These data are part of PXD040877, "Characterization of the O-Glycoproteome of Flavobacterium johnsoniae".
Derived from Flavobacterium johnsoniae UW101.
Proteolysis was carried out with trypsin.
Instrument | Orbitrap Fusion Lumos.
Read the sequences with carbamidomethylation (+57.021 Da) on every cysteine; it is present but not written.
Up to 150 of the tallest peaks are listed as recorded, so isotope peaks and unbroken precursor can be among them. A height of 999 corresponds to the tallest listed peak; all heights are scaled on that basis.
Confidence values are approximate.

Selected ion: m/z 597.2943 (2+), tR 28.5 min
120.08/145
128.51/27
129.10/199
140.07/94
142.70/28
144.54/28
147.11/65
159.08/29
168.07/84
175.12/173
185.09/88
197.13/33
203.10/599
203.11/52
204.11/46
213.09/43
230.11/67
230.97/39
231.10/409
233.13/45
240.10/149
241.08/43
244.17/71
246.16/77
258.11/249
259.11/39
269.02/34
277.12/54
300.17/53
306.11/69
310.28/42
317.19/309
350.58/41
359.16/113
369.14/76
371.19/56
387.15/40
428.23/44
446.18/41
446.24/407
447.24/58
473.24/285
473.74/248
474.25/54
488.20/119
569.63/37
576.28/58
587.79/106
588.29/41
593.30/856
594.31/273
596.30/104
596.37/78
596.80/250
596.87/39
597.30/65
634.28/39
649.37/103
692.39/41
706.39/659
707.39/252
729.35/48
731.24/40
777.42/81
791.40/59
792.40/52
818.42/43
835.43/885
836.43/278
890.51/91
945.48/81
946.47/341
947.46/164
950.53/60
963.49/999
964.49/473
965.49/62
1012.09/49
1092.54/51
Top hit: TEQELFEAAR - very high
Molecular formula: C51H80N14O19
Theoretical neutral mass: 1192.5724 Da
Precursor mass error: +1.4 ppm
Protein: Lysine--tRNA ligase (lysS, A5FIL3)
Location: 339-348
Measured neutral mass: 1192.574 Da
Order taken from the database: none
Annotation: 175.12 = y1, 246.16 = y2, 317.19 = y3, 446.24 = y4, 593.30 = y5, 706.39 = y6, 835.43 = y7, 963.49 = y8, 1092.54 = y9, 231.10 = b2, 359.16 = b3, 488.20 = b4, 300.17 = y3-NH3, 428.23 = y4-H2O, 576.28 = y5-NH3, 945.48 = y8-H2O, 946.47 = y8-NH3, 473.24 = y8-H2O++, 213.09 = b2-H2O, 203.10 = a2, 597.30 = precursor++, 230.11 = internal-EQ-CO, 240.10 = internal-EQ-H2O, 258.11 = internal-EQ, 277.12 = internal-FE, 369.14 = internal-EQE-H2O, 371.19 = internal-QEL, 387.15 = internal-EQE, 120.08 = imm(F), 204.11 = a2 isotope, 259.11 = internal-EQ isotope, 447.24 = y4 isotope, 473.74 = y8-H2O++ isotope, 474.25 = y8-H2O++ 2nd isotope, 594.31 = y5 isotope, 707.39 = y6 isotope, 836.43 = y7 isotope, 947.46 = y8-NH3 isotope, 964.49 = y8 isotope, 965.49 = y8 2nd isotope